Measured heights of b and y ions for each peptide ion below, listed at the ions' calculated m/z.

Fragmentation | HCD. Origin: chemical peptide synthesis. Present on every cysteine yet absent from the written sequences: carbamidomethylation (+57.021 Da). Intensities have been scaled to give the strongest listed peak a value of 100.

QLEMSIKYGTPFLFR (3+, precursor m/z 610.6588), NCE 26
(175.119, 5) y1
(242.150, 14) b2
(322.187, 4) y2
(340.200, 87) y5++
(371.193, 5) b3
(390.724, 7) y6++
(435.271, 14) y3
(500.766, 2) y8++
(564.814, 22) y9++
(582.340, 21) y4
(621.356, 9) y10++
(664.872, 34) y11++
(679.393, 100) y5
(702.349, 2) b6
(730.392, 33) y12++
(780.440, 8) y6
(794.913, 73) y13++
(837.462, 41) y7
(851.455, 13) y14++
(1000.525, 38) y8
(1128.620, 7) y9
(1151.577, 2) b10

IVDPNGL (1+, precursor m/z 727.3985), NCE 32
(189.123, 2) y2
(213.160, 7) b2
(303.166, 14) y3
(328.187, 10) b3
(400.219, 100) y4
(515.246, 32) y5
(539.282, 3) b5
(596.304, 5) b6

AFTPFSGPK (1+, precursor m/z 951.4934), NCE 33
(147.113, 5) y1
(219.113, 8) b2
(244.166, 15) y2
(301.187, 30) y3
(320.160, 7) b3
(388.219, 40) y4
(535.287, 8) y5
(632.340, 100) y6
(651.314, 2) b6
(708.335, 3) b7
(733.388, 19) y7
(880.456, 2) y8

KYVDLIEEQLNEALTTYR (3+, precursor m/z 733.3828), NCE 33
(175.119, 84) y1
(338.182, 12) y2
(391.234, 12) b3
(431.239, 10) b7++
(439.230, 28) y3
(506.261, 12) b4
(540.278, 87) y4
(619.345, 31) b5
(653.362, 72) y5
(724.399, 100) y6
(732.429, 50) b6
(737.875, 12) b12++
(853.441, 62) y7
(861.472, 47) b7
(967.484, 91) y8
(990.514, 21) b8
(1080.568, 19) y9
(1118.573, 38) b9
(1231.657, 12) b10

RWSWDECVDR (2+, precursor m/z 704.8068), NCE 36
(175.119, 100) y1
(290.146, 5) y2
(343.188, 5) b2
(389.214, 3) y3
(430.220, 5) b3
(549.245, 20) y4
(616.299, 11) b4
(678.288, 60) y5
(731.326, 63) b5
(793.315, 10) y6
(860.369, 30) b6
(979.394, 9) y7
(1020.399, 15) b7
(1066.426, 26) y8
(1119.468, 5) b8
(1234.495, 34) b9
(1252.505, 25) y9

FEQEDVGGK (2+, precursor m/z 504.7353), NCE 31
(147.113, 8) y1
(204.134, 17) y2
(261.156, 80) y3
(277.118, 58) b2
(360.224, 63) y4
(366.680, 4) y7++
(405.177, 8) b3
(475.251, 39) y5
(534.219, 1) b4
(604.294, 56) y6
(649.246, 2) b5
(732.352, 100) y7
(805.336, 1) b7
(861.395, 48) y8

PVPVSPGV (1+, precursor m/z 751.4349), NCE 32
(175.108, 4) y2
(197.128, 50) b2
(272.160, 100) y3
(294.181, 16) b3
(359.193, 76) y4
(393.250, 14) b4
(458.261, 1) y5
(480.282, 26) b5
(555.314, 80) y6
(577.334, 2) b6
(634.356, 1) b7
(654.382, 5) y7

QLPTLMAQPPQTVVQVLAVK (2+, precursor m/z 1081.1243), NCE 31
(147.113, 3) y1
(242.150, 9) b2
(246.181, 3) y2
(317.218, 3) y3
(339.203, 3) b3
(430.302, 5) y4
(440.250, 4) b4
(529.371, 3) y5
(553.334, 7) b5
(591.366, 1) y11++
(639.893, 15) y12++
(657.429, 6) y6
(684.375, 6) b6
(755.412, 9) b7
(756.498, 7) y7
(883.471, 11) b8
(956.614, 3) y9
(960.553, 4) y18++
(1181.725, 10) y11
(1278.778, 100) y12
(1406.837, 6) y13
(1477.874, 9) y14
(1608.914, 5) y15

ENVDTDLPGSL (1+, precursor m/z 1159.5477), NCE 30
(219.134, 8) y2
(244.093, 20) b2
(343.161, 18) b3
(373.208, 100) y4
(458.188, 9) b4
(486.292, 21) y5
(559.236, 8) b5
(674.263, 32) b6
(787.347, 20) b7

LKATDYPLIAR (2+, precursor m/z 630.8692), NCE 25
(175.119, 3) y1
(242.186, 34) b2
(246.156, 4) y2
(313.223, 10) b3
(414.271, 3) b4
(529.298, 14) b5
(569.377, 18) y5
(574.327, 33) y10++
(692.361, 5) b6
(732.440, 30) y6
(847.467, 16) y7
(948.515, 33) y8
(1015.582, 2) b9
(1019.552, 100) y9

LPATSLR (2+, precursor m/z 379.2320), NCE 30
(175.119, 21) y1
(211.144, 6) b2
(288.203, 2) y2
(322.690, 99) y6++
(375.235, 8) y3
(476.283, 59) y4
(547.320, 100) y5
(644.373, 47) y6

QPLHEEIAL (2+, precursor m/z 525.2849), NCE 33
(132.102, 100) y1
(203.139, 84) y2
(356.187, 14) y6++
(367.677, 5) b6++
(476.262, 5) b4
(605.304, 2) b5
(734.347, 26) b6
(847.431, 12) b7
(918.468, 9) b8

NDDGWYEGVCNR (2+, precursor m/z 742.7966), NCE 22
(175.119, 4) y1
(230.077, 24) b2
(289.162, 8) y2
(345.104, 10) b3
(402.126, 17) b4
(449.193, 44) y3
(548.261, 8) y4
(588.205, 30) b5
(605.282, 60) y5
(628.262, 5) y10++
(685.775, 4) y11++
(734.325, 79) y6
(751.268, 15) b6
(880.311, 12) b7
(897.388, 100) y7
(937.332, 2) b8
(1036.401, 7) b9
(1083.468, 14) y8
(1140.489, 22) y9
(1196.431, 2) b10
(1255.516, 15) y10